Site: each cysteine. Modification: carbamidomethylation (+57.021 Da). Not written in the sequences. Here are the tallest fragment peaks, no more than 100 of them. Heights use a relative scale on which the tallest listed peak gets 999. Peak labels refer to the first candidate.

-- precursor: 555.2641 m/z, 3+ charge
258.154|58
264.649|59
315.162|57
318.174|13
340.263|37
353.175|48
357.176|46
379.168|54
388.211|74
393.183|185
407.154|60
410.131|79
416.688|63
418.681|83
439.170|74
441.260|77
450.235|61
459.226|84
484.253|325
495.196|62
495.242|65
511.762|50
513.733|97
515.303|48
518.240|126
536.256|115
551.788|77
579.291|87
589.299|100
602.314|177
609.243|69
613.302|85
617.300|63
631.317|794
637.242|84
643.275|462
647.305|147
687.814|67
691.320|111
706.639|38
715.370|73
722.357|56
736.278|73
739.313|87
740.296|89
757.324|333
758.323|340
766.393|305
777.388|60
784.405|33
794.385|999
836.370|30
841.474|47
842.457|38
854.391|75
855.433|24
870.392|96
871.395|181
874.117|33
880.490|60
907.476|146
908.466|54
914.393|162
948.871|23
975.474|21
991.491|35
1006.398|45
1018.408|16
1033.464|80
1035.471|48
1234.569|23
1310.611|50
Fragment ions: 393.183 y3, 643.275 y5, 757.324 y6, 379.168 y6++, 870.392 y7, 1033.464 y8, 258.154 b2, 484.253 b4, 631.317 b5, 794.385 b6, 907.476 b7, 739.313 y6-H2O, 740.296 y6-NH3, 613.302 b5-H2O, 766.393 a6
First choice: TRPEFYLNSYMN[Deamidated]K (95%)
Formula: C75H110N18O23S
Precursor mass error: -0.4 ppm
Matched intensity: 50%
Bonds covered: 7 of 12
Protein match: Collagen alpha-3(VI) chain (COL6A3, P12111)
Protein's organism: Homo sapiens
Precursor neutral mass: 1662.770 Da
Residues the ladder does not order: T1-R2, P3-E4, S9-Y10, M11-K13

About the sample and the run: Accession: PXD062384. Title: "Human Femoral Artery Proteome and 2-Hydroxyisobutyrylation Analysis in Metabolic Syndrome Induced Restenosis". The sample analysed here came from Homo sapiens. Digestion of the proteins employed trypsin. Acquisition was done on timsTOF Pro. Charge deconvolution was applied to those fragments whose charge was readable.